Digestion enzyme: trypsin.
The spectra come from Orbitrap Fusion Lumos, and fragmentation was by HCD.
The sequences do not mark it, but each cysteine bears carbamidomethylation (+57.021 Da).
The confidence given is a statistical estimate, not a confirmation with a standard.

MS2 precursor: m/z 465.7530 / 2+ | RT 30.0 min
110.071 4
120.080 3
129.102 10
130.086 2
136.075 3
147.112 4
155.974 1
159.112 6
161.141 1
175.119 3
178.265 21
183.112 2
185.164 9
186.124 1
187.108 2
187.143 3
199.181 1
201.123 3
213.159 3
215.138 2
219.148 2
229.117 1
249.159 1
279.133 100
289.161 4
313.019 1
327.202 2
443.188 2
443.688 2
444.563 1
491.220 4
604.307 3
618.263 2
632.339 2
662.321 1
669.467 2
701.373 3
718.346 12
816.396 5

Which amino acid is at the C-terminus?
Residue: arginine (R).

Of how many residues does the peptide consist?
Length: 8 residues.

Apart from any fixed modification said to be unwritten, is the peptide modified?
Modifications to report: none.

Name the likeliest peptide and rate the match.
VLNLSDNR
ID confidence: 98%
Could also be: none in contention

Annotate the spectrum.
175.119 [y(1)] | 185.164 [a(2)] | 213.159 [b(2)] | 289.161 [y(2)] | 327.202 [b(3)] | 491.220 [y(4)] | 604.307 [y(5)] | 718.346 [y(6)]

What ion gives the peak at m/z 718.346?
Assignment for m/z 718.346: y(6), i.e. the last 6 residues (NLSDNR), charge 1+.

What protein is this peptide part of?
Leucine rich repeat containing 7 (LRRC7, A0A096N713, Papio anubis), residues 410 to 417 (not unique: other genes encoding it, 1).

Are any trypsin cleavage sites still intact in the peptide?
No missed sites.